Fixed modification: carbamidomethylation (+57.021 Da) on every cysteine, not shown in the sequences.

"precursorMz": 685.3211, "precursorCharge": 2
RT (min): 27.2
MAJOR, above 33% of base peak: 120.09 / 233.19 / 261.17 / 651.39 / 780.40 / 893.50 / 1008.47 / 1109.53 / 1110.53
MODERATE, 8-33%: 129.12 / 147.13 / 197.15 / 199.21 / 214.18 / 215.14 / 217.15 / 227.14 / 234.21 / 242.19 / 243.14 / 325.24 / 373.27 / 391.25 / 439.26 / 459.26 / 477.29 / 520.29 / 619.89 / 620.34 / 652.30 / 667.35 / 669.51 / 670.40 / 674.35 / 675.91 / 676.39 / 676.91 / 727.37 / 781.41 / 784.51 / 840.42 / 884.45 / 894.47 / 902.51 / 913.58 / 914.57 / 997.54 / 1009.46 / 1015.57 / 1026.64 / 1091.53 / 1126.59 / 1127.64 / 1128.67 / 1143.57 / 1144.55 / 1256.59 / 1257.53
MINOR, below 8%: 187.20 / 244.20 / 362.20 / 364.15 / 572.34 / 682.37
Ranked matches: {"LFTDLEMESER": "99%"}
PTMs: none; Chemical formula: C58H92N14O22S; Theoretical neutral mass: 1368.6231 Da; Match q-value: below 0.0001; Protein's organism: Nitrosopumilus maritimus; Observed mass: 1368.628 Da; Stretches of unproven order: S9-R11
Peak annotations:
| m/z | ion |
|---|---|
| 391.25 | y(3) |
| 520.29 | y(4) |
| 651.39 | y(5) |
| 780.40 | y(6) |
| 893.50 | y(7) |
| 1008.47 | y(8) |
| 1109.53 | y(9) |
| 1256.59 | y(10) |
| 261.17 | b(2) |
| 362.20 | b(3) |
| 477.29 | b(4) |
| 373.27 | y(3)-H2O |
| 1091.53 | y(9)-H2O |
| 243.14 | b(2)-H2O |
| 459.26 | b(4)-H2O |
| 572.34 | b(5)-H2O |
| 233.19 | a(2) |
| 676.39 | prec-H2O(2+) |
| 120.09 | imm F |
| 652.30 | y(5) iso1 |
| 781.41 | y(6) iso1 |
| 894.47 | y(7) iso1 |
| 1009.46 | y(8) iso1 |
| 1110.53 | y(9) iso1 |
| 1257.53 | y(10) iso1 |

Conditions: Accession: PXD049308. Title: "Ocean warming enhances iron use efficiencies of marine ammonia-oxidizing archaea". Organism of origin: Nitrosopumilus maritimus SCM1. Recorded for this sample: strain: SCM1; material: whole cells; medium: trace metal clean medium with 1 mM ammonia. The peptides come from proteins digested with trypsin. Spectra from Orbitrap Fusion. Low-resolution MS/MS; allow 0.5 m/z on fragment masses.